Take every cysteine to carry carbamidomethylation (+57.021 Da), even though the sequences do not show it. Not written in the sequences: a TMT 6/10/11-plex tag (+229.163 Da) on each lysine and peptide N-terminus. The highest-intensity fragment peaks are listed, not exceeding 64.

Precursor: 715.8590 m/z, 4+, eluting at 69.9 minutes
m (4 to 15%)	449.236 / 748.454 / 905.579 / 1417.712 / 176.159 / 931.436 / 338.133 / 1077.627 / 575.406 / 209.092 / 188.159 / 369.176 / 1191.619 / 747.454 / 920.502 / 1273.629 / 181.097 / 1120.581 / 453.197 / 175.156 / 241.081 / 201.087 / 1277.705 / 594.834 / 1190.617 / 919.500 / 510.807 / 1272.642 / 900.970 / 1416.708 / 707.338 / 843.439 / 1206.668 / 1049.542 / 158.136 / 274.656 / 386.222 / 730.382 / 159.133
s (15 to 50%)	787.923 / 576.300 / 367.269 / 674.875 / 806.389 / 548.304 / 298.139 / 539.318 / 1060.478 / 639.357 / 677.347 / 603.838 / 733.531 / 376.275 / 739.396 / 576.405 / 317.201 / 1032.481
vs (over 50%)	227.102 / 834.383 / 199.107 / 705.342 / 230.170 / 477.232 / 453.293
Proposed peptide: SCVEEPEPEPEAAEGDGDKK
Conf.: 99%
Theoretical neutral mass: 2859.4053 Da; Mass error: +0.6 ppm; Explained intensity: 86%; Backbone bonds with an ion: 17 of 19; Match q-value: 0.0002; Protein: Hepatoma-derived growth factor (HDGF, P51858); Observed mass: 2859.407 Da
Fragment ions:
mz,ion
199.107,int(EP-28)
201.087,int(EA)
209.092,int(EP-18)
227.102,int(EP)
230.170,whole tag
298.139,int(PEA)
317.201,b1
367.269,y2^2
369.176,int(PEAA)
376.275,y1
449.236,a2
453.197,int(EPEP)
453.293,y4^2
477.232,b2
510.807,y5^2
539.318,y6^2
548.304,a3
576.300,b3
594.834,y7-18^2
603.838,y7^2
639.357,y8^2
674.875,y9^2
677.347,a4
705.342,b4
733.531,y2
739.396,y10^2
787.923,y11^2
806.389,a5
834.383,b5
843.439,y12-18^2
900.970,y13^2
905.579,y4
931.436,b6
1032.481,a7
1060.478,b7
1077.627,y6
1206.668,y7
1277.705,y8

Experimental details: The specimen is from Homo sapiens. The sample: strain: KKU-213; material: biliary tract cancer cells; extract: whole proteome. Enzyme: trypsin. The instrument was Q Exactive.